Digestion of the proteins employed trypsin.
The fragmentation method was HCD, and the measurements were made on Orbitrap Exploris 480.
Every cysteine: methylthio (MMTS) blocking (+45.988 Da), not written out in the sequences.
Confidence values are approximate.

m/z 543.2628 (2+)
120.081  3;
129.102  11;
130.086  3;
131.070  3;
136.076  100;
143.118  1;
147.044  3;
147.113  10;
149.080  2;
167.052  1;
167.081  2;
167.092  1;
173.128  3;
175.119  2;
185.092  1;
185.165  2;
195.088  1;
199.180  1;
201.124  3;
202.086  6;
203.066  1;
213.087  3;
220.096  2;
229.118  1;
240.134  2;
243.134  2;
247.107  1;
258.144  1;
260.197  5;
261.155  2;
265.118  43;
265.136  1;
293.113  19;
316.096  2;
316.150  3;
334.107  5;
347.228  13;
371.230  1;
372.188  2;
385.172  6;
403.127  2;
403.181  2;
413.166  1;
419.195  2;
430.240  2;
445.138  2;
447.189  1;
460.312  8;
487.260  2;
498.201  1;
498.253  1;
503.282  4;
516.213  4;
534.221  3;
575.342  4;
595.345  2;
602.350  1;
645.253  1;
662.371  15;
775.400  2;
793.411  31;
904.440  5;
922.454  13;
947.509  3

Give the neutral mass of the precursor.
1084.511 Da, obtained as 2 × (m/z − 1.00728).

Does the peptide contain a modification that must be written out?
No, there is none to report.

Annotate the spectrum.
y1-H2O 129.102
y1-NH3 130.086
Y immonium 136.076
y1 147.113
internal LS-CO 173.128
internal LS 201.124
internal SD 203.066
internal DL 229.118
y2 260.197
a2 265.118
b2 293.113
internal MSD-H2O 316.096
internal SDL 316.150
internal MSD 334.107
y3 347.228
internal SDLS 403.181
internal MSDL 447.189
y4 460.312
y5 575.342
y6 662.371
y7-H2O 775.400
y7 793.411
y8-H2O 904.440
y8 922.454

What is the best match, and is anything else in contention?
YEMSDLSLK
How sure: 99%

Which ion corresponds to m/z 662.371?
That's y6 at m/z 662.371, in other words the last 6 residues (SDLSLK), charge 1+.

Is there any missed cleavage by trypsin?
No.